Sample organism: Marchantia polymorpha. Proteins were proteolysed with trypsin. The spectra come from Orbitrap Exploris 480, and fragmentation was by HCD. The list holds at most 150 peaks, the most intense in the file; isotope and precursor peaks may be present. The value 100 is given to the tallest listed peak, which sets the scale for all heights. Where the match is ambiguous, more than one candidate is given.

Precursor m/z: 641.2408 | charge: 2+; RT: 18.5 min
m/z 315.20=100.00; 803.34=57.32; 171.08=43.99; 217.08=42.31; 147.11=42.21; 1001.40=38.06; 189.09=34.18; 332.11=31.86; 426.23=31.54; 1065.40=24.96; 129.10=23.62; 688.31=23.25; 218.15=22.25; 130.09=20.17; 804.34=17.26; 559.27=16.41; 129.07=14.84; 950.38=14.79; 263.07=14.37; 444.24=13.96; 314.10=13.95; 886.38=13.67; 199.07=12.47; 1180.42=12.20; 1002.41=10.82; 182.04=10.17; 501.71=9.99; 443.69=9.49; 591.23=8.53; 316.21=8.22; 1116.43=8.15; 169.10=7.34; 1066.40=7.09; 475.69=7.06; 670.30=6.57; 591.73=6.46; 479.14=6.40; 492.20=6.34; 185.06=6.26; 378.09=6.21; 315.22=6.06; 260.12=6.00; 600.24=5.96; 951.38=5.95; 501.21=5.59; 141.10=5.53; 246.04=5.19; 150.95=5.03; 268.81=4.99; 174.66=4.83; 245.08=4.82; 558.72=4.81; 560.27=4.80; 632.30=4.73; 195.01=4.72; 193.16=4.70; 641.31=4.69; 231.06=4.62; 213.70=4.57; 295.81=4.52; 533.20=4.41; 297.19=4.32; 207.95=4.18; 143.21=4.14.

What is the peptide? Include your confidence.
TDDM(ox)DEDEPAK
Posterior probability: 0.99
Other possibilities: none in contention

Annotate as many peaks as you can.
  315.20 y(3)+
  803.34 y(7)+
  217.08 b(2)+
  147.11 y(1)+
  1001.40 y(9)-CH4SO+
  189.09 a(2)+
  332.11 b(3)+
  426.23 y(4)-H2O+
  1065.40 y(9)+
  129.10 y(1)-H2O+
  688.31 y(6)+
  218.15 y(2)+
  130.09 y(1)-NH3+
  804.34 y(7)+ isotope
  559.27 y(5)+
  950.38 y(8)+
  263.07 int DM(ox)
  444.24 y(4)+
  314.10 b(3)-H2O+
  886.38 y(8)-CH4SO+
  199.07 b(2)-H2O+
  1180.42 y(10)+
  1002.41 y(9)-CH4SO+ isotope
  443.69 y(8)-CH4SO++
  316.21 y(3)+ isotope
  1116.43 y(10)-CH4SO+
  169.10 int PA
  475.69 y(8)++
  670.30 y(6)-H2O+
  479.14 b(4)+
  378.09 int DDM(ox)
  951.38 y(8)+ isotope
  501.21 y(9)-CH4SO++
  141.10 int PA-CO
  245.08 int DE
  560.27 y(5)+ isotope
  231.06 int DD
  533.20 y(9)++
  297.19 y(3)-H2O+

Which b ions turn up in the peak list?
b2, b3 and b4.